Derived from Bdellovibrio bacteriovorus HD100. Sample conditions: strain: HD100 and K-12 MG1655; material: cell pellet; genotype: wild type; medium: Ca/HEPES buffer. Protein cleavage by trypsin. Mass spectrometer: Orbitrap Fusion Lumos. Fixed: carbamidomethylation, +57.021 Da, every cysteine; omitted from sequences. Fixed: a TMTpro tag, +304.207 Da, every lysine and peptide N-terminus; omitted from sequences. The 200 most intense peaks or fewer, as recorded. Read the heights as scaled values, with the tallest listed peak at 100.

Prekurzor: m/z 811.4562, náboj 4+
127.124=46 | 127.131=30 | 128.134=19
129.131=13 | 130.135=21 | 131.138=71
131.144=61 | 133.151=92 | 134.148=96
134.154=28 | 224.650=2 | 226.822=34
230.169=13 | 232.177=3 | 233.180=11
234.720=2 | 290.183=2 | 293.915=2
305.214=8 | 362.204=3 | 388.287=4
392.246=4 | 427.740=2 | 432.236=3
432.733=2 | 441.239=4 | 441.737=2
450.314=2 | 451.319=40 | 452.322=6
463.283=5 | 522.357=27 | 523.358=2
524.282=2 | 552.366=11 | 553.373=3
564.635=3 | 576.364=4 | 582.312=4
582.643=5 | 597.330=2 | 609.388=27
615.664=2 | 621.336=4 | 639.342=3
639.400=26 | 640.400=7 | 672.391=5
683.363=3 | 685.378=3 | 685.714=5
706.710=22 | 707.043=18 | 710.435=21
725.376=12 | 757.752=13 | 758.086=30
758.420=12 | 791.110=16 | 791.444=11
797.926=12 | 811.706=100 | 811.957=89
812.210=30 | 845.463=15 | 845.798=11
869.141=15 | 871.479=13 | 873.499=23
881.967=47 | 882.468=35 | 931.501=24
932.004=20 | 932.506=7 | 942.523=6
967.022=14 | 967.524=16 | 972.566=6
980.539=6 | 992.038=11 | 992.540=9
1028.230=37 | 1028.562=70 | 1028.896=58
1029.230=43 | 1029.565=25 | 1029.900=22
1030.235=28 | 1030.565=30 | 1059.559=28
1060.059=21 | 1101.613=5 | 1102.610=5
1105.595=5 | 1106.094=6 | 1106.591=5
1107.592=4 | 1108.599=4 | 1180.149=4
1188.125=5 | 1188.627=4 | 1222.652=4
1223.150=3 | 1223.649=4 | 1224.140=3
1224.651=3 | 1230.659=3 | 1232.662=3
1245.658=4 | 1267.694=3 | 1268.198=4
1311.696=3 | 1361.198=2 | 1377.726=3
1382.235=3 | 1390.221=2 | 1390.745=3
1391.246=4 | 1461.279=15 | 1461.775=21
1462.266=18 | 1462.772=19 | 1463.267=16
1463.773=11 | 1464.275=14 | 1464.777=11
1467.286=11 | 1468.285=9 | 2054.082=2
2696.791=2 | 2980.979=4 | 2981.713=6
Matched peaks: 451.319 = y1 | 552.366 = y2 | 639.400 = y3 | 710.435 = y4 | 873.499 = y5 | 972.566 = y6 | 1101.613 = y7 | 1230.659 = y8 | 1377.726 = y9 | 392.246 = b1 | 463.283 = b2 | 725.376 = b4 | 757.752 = b11³⁺ | 931.501 = b16³⁺ | 305.214 = tag ion | 127.124 = tag reporter | 127.131 = tag reporter | 128.134 = tag reporter | 129.131 = tag reporter | 130.135 = tag reporter | 131.138 = tag reporter | 131.144 = tag reporter | 133.151 = tag reporter | 134.148 = tag reporter | 134.154 = tag reporter | 452.322 = y1+i | 553.373 = y2+i | 640.400 = y3+i | 758.086 = b11³⁺+i | 758.420 = b11³⁺+2i | 1102.610 = y7+i
Likeliest peptide: SAFDEFKKFEEVYASTK
Estimated confidence: secure, 99%
Other contenders: none found
Monoisotopic mass: 3241.8017 Da; Explained intensity: 36%; From protein: Putative methyl accepting chemotaxis protein (Bd1873, Q6MLY0); Measured neutral mass: 3241.796 Da; Order not shown by the fragments: F3-D4, E5-K8